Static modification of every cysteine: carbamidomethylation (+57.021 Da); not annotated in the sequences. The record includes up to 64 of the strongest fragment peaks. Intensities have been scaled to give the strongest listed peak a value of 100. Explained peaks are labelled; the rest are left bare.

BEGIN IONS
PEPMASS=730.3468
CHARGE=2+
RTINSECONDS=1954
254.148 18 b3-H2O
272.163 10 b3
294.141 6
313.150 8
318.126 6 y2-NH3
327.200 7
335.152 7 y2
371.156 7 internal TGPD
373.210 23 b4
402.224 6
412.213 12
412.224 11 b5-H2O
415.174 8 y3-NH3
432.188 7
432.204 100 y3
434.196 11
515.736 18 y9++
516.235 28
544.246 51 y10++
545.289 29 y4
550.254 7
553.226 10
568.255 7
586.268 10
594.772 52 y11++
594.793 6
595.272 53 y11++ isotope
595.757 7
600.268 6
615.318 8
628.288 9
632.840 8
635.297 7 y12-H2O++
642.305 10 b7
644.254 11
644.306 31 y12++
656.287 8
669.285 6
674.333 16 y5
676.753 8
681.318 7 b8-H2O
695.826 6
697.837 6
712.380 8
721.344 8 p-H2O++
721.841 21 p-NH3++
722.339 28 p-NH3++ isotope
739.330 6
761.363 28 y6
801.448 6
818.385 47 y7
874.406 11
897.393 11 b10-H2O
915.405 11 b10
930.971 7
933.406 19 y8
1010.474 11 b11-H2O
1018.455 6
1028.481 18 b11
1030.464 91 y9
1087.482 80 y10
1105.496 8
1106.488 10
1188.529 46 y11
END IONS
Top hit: ATVTGPDGSEIPCR [99%]
Mass error: +1.2 ppm; Explained intensity: 77%; Backbone bonds with an ion: 11 of 13; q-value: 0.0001

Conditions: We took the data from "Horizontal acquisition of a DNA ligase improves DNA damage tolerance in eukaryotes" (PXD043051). The biological material was derived from Adineta vaga. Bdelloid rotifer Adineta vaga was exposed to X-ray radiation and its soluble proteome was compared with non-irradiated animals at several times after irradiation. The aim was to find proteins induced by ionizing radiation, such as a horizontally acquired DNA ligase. The protein sample was treated with trypsin for digestion. The measurements were made on timsTOF Pro.